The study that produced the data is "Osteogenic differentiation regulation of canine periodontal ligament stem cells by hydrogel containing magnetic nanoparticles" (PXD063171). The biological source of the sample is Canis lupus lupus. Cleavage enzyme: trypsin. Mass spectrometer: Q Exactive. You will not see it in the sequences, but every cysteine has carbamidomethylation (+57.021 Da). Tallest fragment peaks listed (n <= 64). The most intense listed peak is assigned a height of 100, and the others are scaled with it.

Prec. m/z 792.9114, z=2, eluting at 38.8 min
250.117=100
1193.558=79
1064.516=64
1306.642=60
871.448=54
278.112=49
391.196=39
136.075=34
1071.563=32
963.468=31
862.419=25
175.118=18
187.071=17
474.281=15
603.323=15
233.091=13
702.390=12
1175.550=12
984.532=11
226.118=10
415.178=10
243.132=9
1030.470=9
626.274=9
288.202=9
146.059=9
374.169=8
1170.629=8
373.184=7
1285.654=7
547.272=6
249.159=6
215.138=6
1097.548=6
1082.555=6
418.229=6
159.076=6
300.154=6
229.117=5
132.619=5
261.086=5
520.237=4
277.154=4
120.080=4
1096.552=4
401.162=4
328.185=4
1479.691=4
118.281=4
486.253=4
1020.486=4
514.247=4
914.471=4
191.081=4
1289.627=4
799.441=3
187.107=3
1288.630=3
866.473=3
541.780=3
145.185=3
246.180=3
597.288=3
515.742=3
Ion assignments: 246.180 = y2, 418.229 = y4, 547.272 = y5, 871.448 = y8, 984.532 = y9, 1071.563 = y10, 1170.629 = y11, 1285.654 = y12, 187.071 = b2, 300.154 = b3, 415.178 = b4, 514.247 = b5, 159.076 = a2, 486.253 = a5
Proposed sequence: GELDVSLPNIEGDVK
How sure: firm
PTMs: none
Molecular formula: C68H113N17O26
Monoisotopic mass: 1583.8043 Da
Mass error: +2.5 ppm
Explained intensity: 19%
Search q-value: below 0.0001
Species: Canis lupus
Neutral mass: 1583.808 Da